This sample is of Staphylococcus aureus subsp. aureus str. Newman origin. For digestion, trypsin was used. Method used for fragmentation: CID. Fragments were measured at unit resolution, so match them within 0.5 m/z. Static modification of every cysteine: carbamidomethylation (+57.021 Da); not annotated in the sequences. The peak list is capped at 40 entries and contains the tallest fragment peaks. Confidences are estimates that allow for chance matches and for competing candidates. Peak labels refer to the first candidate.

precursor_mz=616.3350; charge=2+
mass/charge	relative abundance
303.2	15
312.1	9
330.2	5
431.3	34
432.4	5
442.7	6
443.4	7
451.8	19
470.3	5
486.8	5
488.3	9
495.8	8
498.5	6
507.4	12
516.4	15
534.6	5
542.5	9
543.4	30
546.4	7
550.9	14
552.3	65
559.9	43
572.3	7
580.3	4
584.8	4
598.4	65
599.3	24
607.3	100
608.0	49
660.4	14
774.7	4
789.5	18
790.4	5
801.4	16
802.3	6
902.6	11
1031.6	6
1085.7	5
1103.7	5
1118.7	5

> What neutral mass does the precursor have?
From (m/z − 1.00728) × 2 we get 1230.655 Da.

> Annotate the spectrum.
y2	303.2
y3	431.3
y4	546.4
y5	660.4
y6	789.5
y7	902.6
y7(2+)	451.8
y8	1031.6
y8(2+)	516.4
y9	1118.7
y9(2+)	559.9
b3	330.2
b4	443.4
b5	572.3
b7	801.4
b9	1085.7
b9(2+)	543.4
y8-H2O(2+)	507.4
y9-H2O(2+)	550.9
b3-H2O	312.1
prec-H2O(2+)	607.3
y3 M+1	432.4
y6 M+1	790.4
b7 M+1	802.3

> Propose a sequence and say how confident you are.
1. ISELENDKRK (0.99)

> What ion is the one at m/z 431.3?
m/z 431.3 is due to y3, that is, the last 3 residues (KRK), charge 1+.

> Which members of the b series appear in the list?
b3, b4, b5, b7 and b9.

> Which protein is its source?
ATP-dependent Clp protease ATP-binding subunit ClpL (clpL, Q99R88), residues 339 to 348.